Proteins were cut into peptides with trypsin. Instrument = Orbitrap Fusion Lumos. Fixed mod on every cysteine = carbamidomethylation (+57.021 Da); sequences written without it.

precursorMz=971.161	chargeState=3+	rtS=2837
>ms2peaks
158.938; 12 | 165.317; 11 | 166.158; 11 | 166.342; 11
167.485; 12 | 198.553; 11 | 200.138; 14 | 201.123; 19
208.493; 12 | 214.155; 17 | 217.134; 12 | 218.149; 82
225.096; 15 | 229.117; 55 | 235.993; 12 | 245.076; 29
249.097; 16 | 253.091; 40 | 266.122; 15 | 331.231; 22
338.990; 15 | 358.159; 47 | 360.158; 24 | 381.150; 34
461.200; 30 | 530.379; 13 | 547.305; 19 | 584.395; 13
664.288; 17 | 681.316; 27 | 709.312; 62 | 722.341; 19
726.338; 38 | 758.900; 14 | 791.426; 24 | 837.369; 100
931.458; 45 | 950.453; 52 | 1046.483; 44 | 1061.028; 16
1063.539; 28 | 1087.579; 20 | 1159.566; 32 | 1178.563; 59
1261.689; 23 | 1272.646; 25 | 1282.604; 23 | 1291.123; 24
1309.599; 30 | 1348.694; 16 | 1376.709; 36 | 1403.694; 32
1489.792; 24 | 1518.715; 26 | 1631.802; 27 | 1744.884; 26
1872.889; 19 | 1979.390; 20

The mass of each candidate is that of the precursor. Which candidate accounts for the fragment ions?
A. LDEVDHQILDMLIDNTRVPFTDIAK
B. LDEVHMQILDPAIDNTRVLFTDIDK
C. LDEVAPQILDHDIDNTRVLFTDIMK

Answer: A (LDEVDHQILDMLIDNTRVPFTDIAK).

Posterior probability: 99%
Peak identities: y2+ (218.149), y3+ (331.231), y5+ (547.305), y7+ (791.426), y11+ (1261.689), y12+ (1376.709), y13+ (1489.792), b2+ (229.117), b3+ (358.159), b6+ (709.312), b7+ (837.369), b8+ (950.453), b9+ (1063.539), b10+ (1178.563), b11+ (1309.599), b18++ (1061.028), b22++ (1291.123), y2-H2O+ (200.138), b22-NH3++ (1282.604), a2+ (201.123), a6+ (681.316), int(DH-CO) (225.096), int(DE) (245.076), int(DH) (253.091), int(HQ) (266.122), int(LDM) (360.158), int(DHQ) (381.150), int(PFTD) (461.200)